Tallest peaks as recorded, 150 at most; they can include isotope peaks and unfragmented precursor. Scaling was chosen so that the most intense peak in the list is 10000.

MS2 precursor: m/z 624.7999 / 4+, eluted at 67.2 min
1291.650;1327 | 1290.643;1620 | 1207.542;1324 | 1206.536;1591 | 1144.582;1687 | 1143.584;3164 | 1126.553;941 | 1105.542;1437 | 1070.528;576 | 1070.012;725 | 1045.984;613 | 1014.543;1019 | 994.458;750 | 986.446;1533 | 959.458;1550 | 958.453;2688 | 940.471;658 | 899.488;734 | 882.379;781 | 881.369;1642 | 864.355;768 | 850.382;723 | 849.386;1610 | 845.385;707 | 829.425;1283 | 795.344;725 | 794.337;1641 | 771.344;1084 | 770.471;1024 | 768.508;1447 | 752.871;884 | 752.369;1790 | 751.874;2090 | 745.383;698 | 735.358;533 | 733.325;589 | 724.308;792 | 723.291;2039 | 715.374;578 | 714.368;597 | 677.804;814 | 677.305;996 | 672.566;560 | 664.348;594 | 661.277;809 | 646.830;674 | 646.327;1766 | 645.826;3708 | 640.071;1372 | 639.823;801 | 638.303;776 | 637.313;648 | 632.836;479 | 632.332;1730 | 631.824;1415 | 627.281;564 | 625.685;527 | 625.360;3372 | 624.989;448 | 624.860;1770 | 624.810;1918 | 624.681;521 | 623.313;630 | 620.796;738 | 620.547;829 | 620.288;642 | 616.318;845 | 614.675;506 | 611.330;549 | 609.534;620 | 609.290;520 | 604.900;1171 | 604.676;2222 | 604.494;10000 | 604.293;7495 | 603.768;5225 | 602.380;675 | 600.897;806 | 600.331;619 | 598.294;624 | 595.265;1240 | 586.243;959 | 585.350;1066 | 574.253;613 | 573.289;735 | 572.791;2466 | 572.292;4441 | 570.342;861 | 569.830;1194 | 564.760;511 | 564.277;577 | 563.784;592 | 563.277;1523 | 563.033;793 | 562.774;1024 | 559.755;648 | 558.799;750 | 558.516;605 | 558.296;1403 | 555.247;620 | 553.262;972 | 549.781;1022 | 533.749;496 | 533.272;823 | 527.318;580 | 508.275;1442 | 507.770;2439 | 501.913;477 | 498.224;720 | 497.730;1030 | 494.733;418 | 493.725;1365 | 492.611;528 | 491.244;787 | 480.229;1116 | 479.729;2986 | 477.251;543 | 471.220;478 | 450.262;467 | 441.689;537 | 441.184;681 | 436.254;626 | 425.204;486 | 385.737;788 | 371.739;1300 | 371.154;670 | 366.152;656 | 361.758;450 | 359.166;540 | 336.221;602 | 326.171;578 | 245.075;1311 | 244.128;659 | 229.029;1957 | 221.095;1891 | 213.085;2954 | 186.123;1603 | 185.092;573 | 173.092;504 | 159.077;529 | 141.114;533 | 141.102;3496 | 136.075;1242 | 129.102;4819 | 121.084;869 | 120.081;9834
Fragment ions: 120.08 immonium F; 121.08 immonium F iso1; 141.10 b2-H2O++; 159.08 internal SA; 185.09 internal PD-CO; 213.09 internal PD; 221.10 y2; 245.08 internal ED; 326.17 internal PDL; 366.15 internal HNN; 385.74 b6++; 441.18 y8++; 441.69 y8++ iso1; 450.26 b7++; 497.73 y9++; 507.77 b8++; 508.28 b8++ iso1; 555.25 y10++; 572.29 b9++; 572.79 b9++ iso1; 573.29 b9++ iso2; 585.35 b4-NH3; 586.24 y5; 595.27 y11-NH3++; 602.38 b4; 603.77 y11++; 620.29 parent-H2O++++; 620.55 parent-NH3++++; 620.80 parent-NH3++++ iso1; 637.31 b10-NH3++; 645.83 b10++; 646.33 b10++ iso1; 646.83 b10++ iso2; 677.31 y12++; 677.80 y12++ iso1; 723.29 y6; 733.33 y19+++; 751.87 b12++; 752.37 b12++ iso1; 752.87 b12++ iso2; 770.47 b6; 794.34 y7; 795.34 y7 iso1; 864.36 y8-NH3; 881.37 y8; 882.38 y8 iso1; 994.46 y9; 1014.54 b8; 1070.01 b18++; 1126.55 b9-NH3; 1143.58 b9; 1144.58 b9 iso1; 1206.54 y11; 1207.54 y11 iso1; 1290.64 b10; 1291.65 b10 iso1
Putative peptide: K(+57.02)LRFPAEDEFPDLSAHNNHMA 35%; else (+57.02)-KLRFPAEDEFPDLSAHNNHMA 30%

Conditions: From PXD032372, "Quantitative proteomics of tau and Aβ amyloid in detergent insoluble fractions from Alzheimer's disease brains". Biological source: Homo sapiens. Recorded for this sample: material: frontal cortex; clinical group: Alzheimer's disease. Proteolysis was carried out with Lys-N. Instrument = Orbitrap Eclipse; fragmentation = HCD.